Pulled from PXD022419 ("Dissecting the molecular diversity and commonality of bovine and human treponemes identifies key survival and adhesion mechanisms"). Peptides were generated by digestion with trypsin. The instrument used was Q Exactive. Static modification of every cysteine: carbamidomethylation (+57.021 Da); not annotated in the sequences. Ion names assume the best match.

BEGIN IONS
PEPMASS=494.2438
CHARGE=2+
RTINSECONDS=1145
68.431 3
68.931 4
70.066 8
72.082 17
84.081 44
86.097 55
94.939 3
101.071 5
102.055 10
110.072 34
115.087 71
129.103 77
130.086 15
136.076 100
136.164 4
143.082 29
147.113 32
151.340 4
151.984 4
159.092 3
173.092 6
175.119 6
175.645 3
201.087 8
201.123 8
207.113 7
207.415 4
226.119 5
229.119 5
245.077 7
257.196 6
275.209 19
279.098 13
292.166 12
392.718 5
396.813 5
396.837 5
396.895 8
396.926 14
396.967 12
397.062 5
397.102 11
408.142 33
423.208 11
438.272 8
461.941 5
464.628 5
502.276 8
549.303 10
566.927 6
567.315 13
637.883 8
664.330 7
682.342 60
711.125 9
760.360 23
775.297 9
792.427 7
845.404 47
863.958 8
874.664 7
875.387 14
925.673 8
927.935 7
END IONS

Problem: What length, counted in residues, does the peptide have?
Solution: Peptide length = 8 residues.

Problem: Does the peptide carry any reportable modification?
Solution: No, nothing to report.

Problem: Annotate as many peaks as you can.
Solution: 147.113 = y1, 275.209 = y2, 438.272 = y3, 567.315 = y4, 682.342 = y5, 845.404 = y6, 423.208 = y6(2+), 143.082 = b2, 129.103 = y1-H2O, 130.086 = y1-NH3, 257.196 = y2-H2O, 549.303 = y4-H2O, 664.330 = y5-H2O, 115.087 = a2, 245.077 = int DE, 279.098 = int YD, 292.166 = int YK, 408.142 = int YDE, 84.081 = K-NH3 immonium, 102.055 = E immonium, 136.076 = Y immonium

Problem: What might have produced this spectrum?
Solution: AAYDEYKK
Estimated confidence: confident, 99%

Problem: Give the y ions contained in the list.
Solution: y1, y2, y3, y4, y5 and y6.

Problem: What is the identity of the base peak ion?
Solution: m/z 136.076 corresponds to Y immonium, i.e. the immonium ion of tyrosine.

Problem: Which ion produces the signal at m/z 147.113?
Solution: The annotation at m/z 147.113 is y1, which stands for the last residue (K), charge 1+.

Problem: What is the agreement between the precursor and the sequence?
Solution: The error is +2.2 ppm relative to the theoretical m/z of 494.2427.